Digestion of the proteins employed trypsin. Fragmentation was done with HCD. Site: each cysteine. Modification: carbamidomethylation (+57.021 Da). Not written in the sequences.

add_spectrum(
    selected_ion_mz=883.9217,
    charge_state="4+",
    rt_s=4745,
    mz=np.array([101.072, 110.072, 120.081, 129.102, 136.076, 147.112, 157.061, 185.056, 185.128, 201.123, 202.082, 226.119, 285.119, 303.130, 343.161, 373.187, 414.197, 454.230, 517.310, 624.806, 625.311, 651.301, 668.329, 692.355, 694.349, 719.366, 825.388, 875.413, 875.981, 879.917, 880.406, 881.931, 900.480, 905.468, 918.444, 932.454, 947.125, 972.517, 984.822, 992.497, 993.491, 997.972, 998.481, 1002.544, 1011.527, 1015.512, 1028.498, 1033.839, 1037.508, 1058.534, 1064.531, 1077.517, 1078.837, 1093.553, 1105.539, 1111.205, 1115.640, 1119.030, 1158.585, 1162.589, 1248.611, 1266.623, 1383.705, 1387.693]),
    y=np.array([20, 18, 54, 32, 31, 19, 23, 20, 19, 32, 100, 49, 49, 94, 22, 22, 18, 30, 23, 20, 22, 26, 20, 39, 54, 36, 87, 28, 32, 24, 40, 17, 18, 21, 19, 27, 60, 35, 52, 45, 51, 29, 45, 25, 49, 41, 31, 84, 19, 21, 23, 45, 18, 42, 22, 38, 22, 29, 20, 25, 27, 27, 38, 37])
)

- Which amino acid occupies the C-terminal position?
  Lysine, written K.

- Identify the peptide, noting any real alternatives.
  SNTMFISETEREIMTLGQENQTSSVSDDRVK [0.99]

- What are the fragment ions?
  147.112 -> y1, 517.310 -> y4, 719.366 -> y6, 905.468 -> y8, 992.497 -> y9, 1093.553 -> y10, 668.329 -> y12++, 825.388 -> y15++, 881.931 -> y16++, 932.454 -> y17++, 997.972 -> y18++, 1119.030 -> y20++, 947.125 -> y25+++, 984.822 -> y26+++, 1033.839 -> y27+++, 1077.517 -> y28+++, 1111.205 -> y29+++, 202.082 -> b2, 303.130 -> b3, 129.102 -> y1-H2O, 185.056 -> b2-NH3, 285.119 -> b3-H2O, 201.123 -> internal IS, 101.072 -> imm. Q, 120.081 -> imm. F, 993.491 -> y9 isotope, 998.481 -> y18++ isotope

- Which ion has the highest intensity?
  The identity of the m/z 202.082 peak is b2: the first 2 residues (SN), charge 1+.

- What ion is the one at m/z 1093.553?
  Peak m/z 1093.553 -> y10: the last 10 residues (TSSVSDDRVK), charge 1+.

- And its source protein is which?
  Sentrin-specific protease 5 (SENP5, Q96HI0), residues 382 to 412.

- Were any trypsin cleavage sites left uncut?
  The sequence shows 2: after R11 and R29.